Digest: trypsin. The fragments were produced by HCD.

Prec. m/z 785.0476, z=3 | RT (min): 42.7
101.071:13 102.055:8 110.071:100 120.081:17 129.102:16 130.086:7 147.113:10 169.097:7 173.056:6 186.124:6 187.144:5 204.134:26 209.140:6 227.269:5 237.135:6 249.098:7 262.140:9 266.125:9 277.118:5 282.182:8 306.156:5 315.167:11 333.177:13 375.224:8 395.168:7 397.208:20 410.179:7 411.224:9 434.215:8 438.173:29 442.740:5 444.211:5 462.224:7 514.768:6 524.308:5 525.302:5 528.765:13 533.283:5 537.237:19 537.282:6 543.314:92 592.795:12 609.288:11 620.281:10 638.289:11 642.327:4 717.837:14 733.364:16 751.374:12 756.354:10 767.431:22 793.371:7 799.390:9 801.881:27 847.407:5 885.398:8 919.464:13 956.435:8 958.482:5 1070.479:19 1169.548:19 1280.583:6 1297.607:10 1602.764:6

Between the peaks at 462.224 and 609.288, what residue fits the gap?
Subtraction gives 147.064, which matches the residue mass of phenylalanine (F) (147.068).

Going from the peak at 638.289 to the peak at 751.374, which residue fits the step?
Delta = 113.085; match: leucine or isoleucine (L/I) (residue mass 113.084).

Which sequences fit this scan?
[Carbamyl]-EQHVTIPAHQVNAEFFEEGK (90%)

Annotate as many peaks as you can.
ion	m/z
y1	147.11
y2	204.13
y3	333.18
y4	462.22
y5	609.29
y6	756.35
y7	885.40
y8	956.44
y9	1070.48
y10	1169.55
y11	1297.61
y12²⁺	717.84
y14	1602.76
y14²⁺	801.88
y17²⁺	958.48
b1	173.06
b3	438.17
b4	537.24
b5	638.29
b6	751.37
b8	919.46
b9²⁺	528.77
b10²⁺	592.80
b11²⁺	642.33
b14²⁺	799.39
y1-H2O	129.10
y1-NH3	130.09
y2-H2O	186.12
y3-H2O	315.17
y4-H2O	444.21
y11-NH3	1280.58
y14-NH3²⁺	793.37
b5-H2O	620.28
b6-H2O	733.36
a3	410.18
internal PA	169.10
internal HV-CO	209.14
internal HV	237.14
internal QH	266.13
internal EF	277.12
internal IPA	282.18
internal PAH	306.16
internal PAHQ	434.22
internal PAHQV	533.28
immonium Q	101.07
immonium E	102.06
immonium H	110.07
immonium F	120.08

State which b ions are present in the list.
b1, b3, b4, b5, b6, b8, b9, b10, b11 and b14.